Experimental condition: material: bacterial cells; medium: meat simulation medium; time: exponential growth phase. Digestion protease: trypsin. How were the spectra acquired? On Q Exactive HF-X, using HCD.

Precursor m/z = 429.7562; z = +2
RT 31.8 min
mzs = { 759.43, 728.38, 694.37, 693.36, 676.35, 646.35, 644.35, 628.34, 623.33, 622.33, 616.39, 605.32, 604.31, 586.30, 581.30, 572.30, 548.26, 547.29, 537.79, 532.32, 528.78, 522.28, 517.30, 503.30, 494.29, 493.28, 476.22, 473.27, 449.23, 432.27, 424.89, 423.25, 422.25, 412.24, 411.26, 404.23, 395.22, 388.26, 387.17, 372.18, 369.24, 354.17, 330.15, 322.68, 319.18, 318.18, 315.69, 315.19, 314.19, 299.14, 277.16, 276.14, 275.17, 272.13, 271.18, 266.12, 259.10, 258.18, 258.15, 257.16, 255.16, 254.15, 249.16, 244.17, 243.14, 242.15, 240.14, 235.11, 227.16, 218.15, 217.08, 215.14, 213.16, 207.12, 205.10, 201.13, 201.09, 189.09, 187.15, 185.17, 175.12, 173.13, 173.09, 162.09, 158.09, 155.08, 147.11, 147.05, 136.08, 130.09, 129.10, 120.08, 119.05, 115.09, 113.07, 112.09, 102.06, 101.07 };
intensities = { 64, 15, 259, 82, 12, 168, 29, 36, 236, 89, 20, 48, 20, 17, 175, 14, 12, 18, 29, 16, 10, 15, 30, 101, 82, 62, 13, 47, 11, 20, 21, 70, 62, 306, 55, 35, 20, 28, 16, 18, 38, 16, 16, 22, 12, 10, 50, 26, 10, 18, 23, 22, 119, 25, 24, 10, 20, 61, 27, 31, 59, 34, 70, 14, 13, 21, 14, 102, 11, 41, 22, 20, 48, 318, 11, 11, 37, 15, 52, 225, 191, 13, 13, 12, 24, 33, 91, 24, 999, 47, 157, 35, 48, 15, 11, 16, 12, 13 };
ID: VIEELQK
How sure: 90%
Alternatives: VIEEIQK (5%)
Mods: none; Calculated mass: 857.4858 Da; Cleavages seen: 6 of 6; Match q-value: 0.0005; Measured neutral mass: 857.498 Da
Peak annotations under the best match: 147.11 is y1 | 275.17 is y2 | 388.26 is y3 | 517.30 is y4 | 646.35 is y5 | 759.43 is y6 | 213.16 is b2 | 129.10 is y1-H2O | 130.09 is y1-NH3 | 257.16 is y2-H2O | 258.15 is y2-NH3 | 628.34 is y5-H2O | 185.17 is a2 | 101.07 is imm Q | 102.06 is imm E
Likely co-fragmented peptide: YAEAFGAK, 2+, precursor 428.72. Ions: 218.15 is y2 | 235.11 is b2 | 422.25 is y4 | 493.28 is y5 | 622.33 is y6 | 693.36 is y7